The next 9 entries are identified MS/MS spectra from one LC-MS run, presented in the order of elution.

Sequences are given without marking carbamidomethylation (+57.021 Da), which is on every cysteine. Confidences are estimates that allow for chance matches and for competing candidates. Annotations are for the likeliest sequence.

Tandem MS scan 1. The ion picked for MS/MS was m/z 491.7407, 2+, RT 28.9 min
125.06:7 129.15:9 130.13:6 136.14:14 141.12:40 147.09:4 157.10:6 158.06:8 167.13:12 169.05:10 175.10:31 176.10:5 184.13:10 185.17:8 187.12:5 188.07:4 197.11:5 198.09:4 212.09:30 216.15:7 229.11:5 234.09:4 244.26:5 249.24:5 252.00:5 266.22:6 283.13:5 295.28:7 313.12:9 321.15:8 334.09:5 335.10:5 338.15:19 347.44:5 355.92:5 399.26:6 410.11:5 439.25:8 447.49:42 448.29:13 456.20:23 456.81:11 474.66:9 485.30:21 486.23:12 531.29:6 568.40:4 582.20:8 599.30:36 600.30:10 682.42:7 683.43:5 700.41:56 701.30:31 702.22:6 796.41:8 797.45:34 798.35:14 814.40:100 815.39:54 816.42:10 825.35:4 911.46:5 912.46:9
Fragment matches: 175.10 (y1) | 338.15 (y2) | 485.30 (y3) | 599.30 (y4) | 700.41 (y5) | 814.40 (y6) | 911.46 (y7) | 456.20 (y7++) | 169.05 (b2) | 283.13 (b3) | 157.10 (y1-H2O) | 158.06 (y1-NH3) | 321.15 (y2-NH3) | 582.20 (y4-NH3) | 682.42 (y5-H2O) | 796.41 (y6-H2O) | 266.22 (b3-NH3) | 141.12 (a2) | 136.14 (imm Y) | 600.30 (y4 13C) | 701.30 (y5 13C) | 815.39 (y6 13C)
Likeliest peptide: APNTNFYR
Assignment confidence: 0.99
Chemical formula: C44H63N13O13
Measured neutral mass: 981.467 Da

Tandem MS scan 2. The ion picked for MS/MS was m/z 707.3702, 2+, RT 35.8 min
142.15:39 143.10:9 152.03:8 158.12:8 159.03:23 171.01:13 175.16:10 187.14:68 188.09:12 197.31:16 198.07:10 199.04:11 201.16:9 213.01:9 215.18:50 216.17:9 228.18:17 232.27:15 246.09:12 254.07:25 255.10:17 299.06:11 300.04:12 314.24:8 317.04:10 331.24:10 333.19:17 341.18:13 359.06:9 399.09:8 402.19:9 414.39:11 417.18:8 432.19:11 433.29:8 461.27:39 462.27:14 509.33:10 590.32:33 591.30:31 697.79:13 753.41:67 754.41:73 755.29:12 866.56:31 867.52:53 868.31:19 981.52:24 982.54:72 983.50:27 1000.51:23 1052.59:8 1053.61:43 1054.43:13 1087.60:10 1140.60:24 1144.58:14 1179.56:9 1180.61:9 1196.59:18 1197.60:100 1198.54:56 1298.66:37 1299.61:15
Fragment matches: 175.16 (y1) | 402.19 (y3) | 1000.51 (y9) | 1087.60 (y10) | 1144.58 (y11) | 171.01 (b2) | 414.39 (b5) | 1140.60 (b12) | 158.12 (y1-NH3) | 299.06 (a4)
Likeliest peptide: AVVGSPTEAAEQVR
Assignment confidence: 0.90
Chemical formula: C59H100N18O22
From protein: Luciferase-like monooxygenase (MSMEI_4902, I7GDC7)
Measured neutral mass: 1412.726 Da

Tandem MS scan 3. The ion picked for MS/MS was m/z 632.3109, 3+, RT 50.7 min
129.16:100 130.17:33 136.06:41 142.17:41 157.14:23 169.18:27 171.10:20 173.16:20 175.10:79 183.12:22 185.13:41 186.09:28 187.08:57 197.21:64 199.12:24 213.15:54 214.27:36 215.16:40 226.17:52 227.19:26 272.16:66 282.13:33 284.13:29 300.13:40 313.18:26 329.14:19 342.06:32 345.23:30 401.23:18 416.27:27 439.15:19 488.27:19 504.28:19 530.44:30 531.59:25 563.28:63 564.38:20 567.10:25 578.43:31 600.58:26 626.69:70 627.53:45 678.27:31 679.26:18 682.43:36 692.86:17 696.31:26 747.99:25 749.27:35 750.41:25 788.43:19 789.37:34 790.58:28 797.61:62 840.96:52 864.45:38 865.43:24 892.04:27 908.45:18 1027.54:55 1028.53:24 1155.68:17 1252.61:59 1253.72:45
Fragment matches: 175.10 (y1) | 345.23 (y3) | 173.16 (y3++) | 416.27 (y4) | 563.28 (y5) | 282.13 (y5++) | 678.27 (y6) | 864.45 (y8) | 1027.54 (y9) | 1155.68 (y10) | 578.43 (y10++) | 1252.61 (y11) | 797.61 (y14++) | 840.96 (y15++) | 215.16 (b2) | 157.14 (y1-H2O) | 788.43 (y14-H2O++) | 284.13 (b3-H2O) | 187.08 (a2) | 749.27 (y7 or y13++) | 136.06 (imm Y) | 564.38 (y5 13C) | 679.26 (y6 13C) | 865.43 (y8 13C) | 1028.53 (y9 13C) | 1253.72 (y11 13C)
Likeliest peptide: ITSPDEPKYDADFAAVR
Assignment confidence: 0.99
Chemical formula: C84H127N21O29
From protein: UDP-N-acetylglucosamine 1-carboxyvinyltransferase (murA, I7FIQ1)
Measured neutral mass: 1893.911 Da

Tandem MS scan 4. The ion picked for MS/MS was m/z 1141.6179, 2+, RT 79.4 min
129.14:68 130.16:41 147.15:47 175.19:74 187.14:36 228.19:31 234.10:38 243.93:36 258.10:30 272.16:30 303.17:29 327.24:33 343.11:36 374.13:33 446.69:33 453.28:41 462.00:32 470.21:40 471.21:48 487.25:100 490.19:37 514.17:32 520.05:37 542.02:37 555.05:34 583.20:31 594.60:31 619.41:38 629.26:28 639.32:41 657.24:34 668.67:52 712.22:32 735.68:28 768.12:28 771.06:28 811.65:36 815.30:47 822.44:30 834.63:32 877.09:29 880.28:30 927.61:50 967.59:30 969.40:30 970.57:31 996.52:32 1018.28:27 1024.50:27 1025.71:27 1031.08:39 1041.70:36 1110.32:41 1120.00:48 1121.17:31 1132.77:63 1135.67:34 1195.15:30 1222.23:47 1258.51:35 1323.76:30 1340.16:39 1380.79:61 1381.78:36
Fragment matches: 175.19 (y1) | 303.17 (y3) | 374.13 (y4) | 487.25 (y5) | 815.30 (y8) | 629.26 (y12++) | 735.68 (y14++) | 970.57 (y20++) | 1041.70 (y22++) | 272.16 (b3) | 343.11 (b4) | 471.21 (b6) | 1025.71 (b12) | 453.28 (b6-H2O) | 243.93 (a3) | 1132.77 (prec-H2O++)
Likeliest peptide: VTAAGAVVSGVIPMVDRGDIAAGR
Assignment confidence: 0.90
Chemical formula: C97H168N30O31S
From protein: Orotate phosphoribosyltransferase (pyrE, I7GB03)
Measured neutral mass: 2281.221 Da

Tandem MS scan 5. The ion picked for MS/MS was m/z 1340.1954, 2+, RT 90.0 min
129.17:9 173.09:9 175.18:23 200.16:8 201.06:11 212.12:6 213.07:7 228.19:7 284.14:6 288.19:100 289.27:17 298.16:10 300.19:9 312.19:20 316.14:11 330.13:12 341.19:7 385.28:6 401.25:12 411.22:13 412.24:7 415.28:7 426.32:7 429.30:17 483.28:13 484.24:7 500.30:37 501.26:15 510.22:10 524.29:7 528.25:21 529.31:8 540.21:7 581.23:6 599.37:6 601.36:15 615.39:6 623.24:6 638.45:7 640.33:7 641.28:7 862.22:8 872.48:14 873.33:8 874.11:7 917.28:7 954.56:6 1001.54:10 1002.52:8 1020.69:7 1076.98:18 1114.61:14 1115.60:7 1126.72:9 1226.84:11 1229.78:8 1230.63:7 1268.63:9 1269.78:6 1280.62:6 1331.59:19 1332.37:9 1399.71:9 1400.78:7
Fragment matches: 175.18 (y1) | 288.19 (y2) | 500.30 (y4) | 601.36 (y5) | 872.48 (y8) | 1001.54 (y9) | 1114.61 (y10) | 1229.78 (y11) | 1399.71 (y13) | 330.13 (b3) | 429.30 (b4) | 528.25 (b5) | 1280.62 (b12) | 385.28 (y3-H2O) | 483.28 (y4-NH3) | 212.12 (b2-NH3) | 312.19 (b3-H2O) | 411.22 (b4-H2O) | 510.22 (b5-H2O) | 623.24 (b6-H2O) | 201.06 (a2) | 401.25 (a4) | 501.26 (y4 13C) | 529.31 (b5 13C) | 873.33 (y8 13C) | 1115.60 (y10 13C) | 1230.63 (y11 13C) | 1400.78 (y13 13C)
Likeliest peptide: LDTVVLSTQHADGIDLEGTLTPDIR
Assignment confidence: 0.99
Chemical formula: C115H191N31O42
From protein: S-adenosylmethionine synthase (metK, A0QWT3)
Measured neutral mass: 2678.376 Da

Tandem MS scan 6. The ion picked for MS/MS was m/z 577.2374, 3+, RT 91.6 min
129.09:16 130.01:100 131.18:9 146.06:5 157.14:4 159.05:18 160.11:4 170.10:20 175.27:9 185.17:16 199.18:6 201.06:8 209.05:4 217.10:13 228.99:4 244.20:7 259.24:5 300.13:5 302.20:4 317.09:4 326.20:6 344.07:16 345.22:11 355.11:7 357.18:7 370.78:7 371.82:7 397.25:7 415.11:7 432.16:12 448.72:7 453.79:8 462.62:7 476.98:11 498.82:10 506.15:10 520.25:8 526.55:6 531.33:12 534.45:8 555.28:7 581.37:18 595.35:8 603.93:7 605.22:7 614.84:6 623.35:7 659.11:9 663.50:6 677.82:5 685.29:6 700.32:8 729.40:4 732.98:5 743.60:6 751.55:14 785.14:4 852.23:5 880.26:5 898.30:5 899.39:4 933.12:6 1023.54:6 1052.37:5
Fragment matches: 175.27 (y1) | 453.79 (b7++) | 157.14 (y1-H2O) | 244.20 (y2-H2O) | 531.33 (y6-NH3)
Likeliest peptide: DYDEYGYEFGTAGSR
Assignment confidence: 0.90
Chemical formula: C76H100N18O29
Measured neutral mass: 1728.690 Da

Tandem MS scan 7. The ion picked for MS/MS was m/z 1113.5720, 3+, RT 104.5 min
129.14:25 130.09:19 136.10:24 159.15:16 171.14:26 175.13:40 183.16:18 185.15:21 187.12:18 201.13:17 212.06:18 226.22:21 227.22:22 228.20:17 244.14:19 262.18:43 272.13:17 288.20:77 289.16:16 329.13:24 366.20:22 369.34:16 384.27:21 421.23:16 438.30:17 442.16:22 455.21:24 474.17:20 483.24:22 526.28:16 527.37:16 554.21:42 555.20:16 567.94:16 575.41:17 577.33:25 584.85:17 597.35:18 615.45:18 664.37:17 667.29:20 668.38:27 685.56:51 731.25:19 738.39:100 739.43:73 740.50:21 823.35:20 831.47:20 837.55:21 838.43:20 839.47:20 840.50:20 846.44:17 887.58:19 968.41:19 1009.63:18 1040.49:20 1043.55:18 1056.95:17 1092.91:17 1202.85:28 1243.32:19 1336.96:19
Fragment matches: 175.13 (y1) | 288.20 (y2) | 738.39 (y6) | 837.55 (y7) | 483.24 (y8++) | 575.41 (y10++) | 668.38 (y12++) | 1336.96 (y26++) | 226.22 (b3) | 384.27 (b5) | 455.21 (b6) | 554.21 (b7) | 667.29 (b8) | 887.58 (b10) | 1043.55 (b12) | 366.20 (b5-H2O) | 526.28 (a7) | 136.10 (imm Y) | 555.20 (b7 13C)
Likeliest peptide: APGASAVIYGGVDATGVVFDGVDAALQVPHTDIR
Assignment confidence: 0.90
Chemical formula: C148H232N40O48
From protein: Formate-dependent phosphoribosylglycinamide formyltransferase (purT, A0R2Y2)
Measured neutral mass: 3337.694 Da

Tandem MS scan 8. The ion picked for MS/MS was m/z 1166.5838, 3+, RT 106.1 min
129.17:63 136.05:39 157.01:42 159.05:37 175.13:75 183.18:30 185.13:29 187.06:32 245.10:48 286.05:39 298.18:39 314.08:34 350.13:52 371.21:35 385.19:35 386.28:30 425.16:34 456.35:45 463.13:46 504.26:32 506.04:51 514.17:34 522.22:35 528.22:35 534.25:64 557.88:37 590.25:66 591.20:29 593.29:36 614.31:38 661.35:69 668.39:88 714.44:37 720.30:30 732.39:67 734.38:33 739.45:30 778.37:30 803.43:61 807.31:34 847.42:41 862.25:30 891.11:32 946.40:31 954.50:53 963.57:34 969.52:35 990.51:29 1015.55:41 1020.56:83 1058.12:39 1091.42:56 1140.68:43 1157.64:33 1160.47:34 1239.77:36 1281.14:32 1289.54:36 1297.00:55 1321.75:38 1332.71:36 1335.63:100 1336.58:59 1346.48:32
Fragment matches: 175.13 (y1) | 590.25 (y6) | 661.35 (y7) | 732.39 (y8) | 803.43 (y9) | 963.57 (y10) | 1020.56 (y11) | 1091.42 (y12) | 1335.63 (y14) | 1297.00 (y26++) | 1346.48 (y27++) | 286.05 (b3) | 807.31 (b8) | 1239.77 (b24++) | 129.17 (a2) | 157.01 (b2 or y1-H2O) | 591.20 (y6 13C) | 1336.58 (y14 13C)
Likeliest peptide: GVEDSGFDVLTVPDHIAPILSPFAGCAAAGAVTSR
Assignment confidence: 0.90
Chemical formula: C154H241N41O50S
Measured neutral mass: 3496.730 Da

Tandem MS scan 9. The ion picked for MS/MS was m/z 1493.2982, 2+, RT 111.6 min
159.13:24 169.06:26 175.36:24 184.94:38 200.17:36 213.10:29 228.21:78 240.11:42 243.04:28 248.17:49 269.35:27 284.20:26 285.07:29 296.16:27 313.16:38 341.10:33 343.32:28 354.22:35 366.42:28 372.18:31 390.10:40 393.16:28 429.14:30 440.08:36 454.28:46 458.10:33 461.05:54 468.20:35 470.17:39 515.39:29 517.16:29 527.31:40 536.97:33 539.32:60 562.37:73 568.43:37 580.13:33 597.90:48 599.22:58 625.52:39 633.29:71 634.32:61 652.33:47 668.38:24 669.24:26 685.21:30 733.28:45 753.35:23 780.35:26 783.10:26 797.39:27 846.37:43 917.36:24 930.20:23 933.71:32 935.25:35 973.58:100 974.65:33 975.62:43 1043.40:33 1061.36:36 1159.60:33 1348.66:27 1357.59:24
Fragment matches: 248.17 (y2) | 390.10 (y4) | 461.05 (y5) | 562.37 (y6) | 633.29 (y7) | 973.58 (y11) | 1159.60 (y12) | 228.21 (b2) | 341.10 (b3) | 669.24 (b7) | 468.20 (b5-NH3) | 652.33 (b7-NH3) | 200.17 (a2) | 313.16 (a3) | 159.13 (imm W) | 974.65 (y11 13C)
Likeliest peptide: LNLGSIANTTELTEQQLWGALVATAAATK
Assignment confidence: 0.90
Chemical formula: C131H217N35O44
From protein: Alkyl hydroperoxide reductase AhpD (ahpD, Q50441)
Measured neutral mass: 2984.582 Da

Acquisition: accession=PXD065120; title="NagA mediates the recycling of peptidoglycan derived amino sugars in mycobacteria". Material from Mycolicibacterium smegmatis was analysed. Conditions of this sample: material: whole cells; medium: Middlebrook 7H9; time: mid-exponential phase (OD600 0.8); genotype: nagA deletion mutant. The digesting enzyme was trypsin. Instrument for these spectra: Orbitrap Fusion. Low-resolution MS/MS; allow 0.5 m/z on fragment masses.